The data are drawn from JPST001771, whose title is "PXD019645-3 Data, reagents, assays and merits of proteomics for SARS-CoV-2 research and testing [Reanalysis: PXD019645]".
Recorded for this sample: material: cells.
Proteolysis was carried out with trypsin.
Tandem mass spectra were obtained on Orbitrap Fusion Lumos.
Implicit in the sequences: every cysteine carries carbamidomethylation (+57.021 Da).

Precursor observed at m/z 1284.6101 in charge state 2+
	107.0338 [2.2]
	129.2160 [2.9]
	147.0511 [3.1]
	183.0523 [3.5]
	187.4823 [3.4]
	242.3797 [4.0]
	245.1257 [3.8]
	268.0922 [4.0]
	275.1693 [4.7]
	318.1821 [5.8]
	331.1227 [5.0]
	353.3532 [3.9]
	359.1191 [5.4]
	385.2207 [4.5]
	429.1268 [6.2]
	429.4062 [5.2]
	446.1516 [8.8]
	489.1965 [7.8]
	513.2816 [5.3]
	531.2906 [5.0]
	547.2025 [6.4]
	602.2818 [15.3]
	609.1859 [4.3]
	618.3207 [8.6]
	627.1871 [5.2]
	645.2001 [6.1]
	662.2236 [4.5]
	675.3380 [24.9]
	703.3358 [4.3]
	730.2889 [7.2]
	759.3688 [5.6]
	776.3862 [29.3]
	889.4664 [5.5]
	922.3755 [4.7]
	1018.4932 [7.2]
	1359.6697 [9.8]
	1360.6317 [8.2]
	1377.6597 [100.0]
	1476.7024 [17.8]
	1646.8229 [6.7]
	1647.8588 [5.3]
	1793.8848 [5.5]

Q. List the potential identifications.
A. SESNEDLFGLVPFDEITGSQQQK
Estimated confidence: 99%

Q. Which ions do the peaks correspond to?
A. int. PF 245.1257; y2 275.1693; int. LFG 318.1821; int. ESN 331.1227; int. NED 359.1191; y3-H2O 385.2207; int. SNED 446.1516; int. PFDE 489.1965; y4 531.2906; b5 547.2025; int. PFDEI 602.2818; y5 618.3207; b6-NH3 645.2001; b6 662.2236; y6 675.3380; y7-NH3 759.3688; y7 776.3862; y8 889.4664; b8 922.3755; y12-H2O 1359.6697; y12-NH3 1360.6317; y12 1377.6597; y15 1646.8229; y16 1793.8848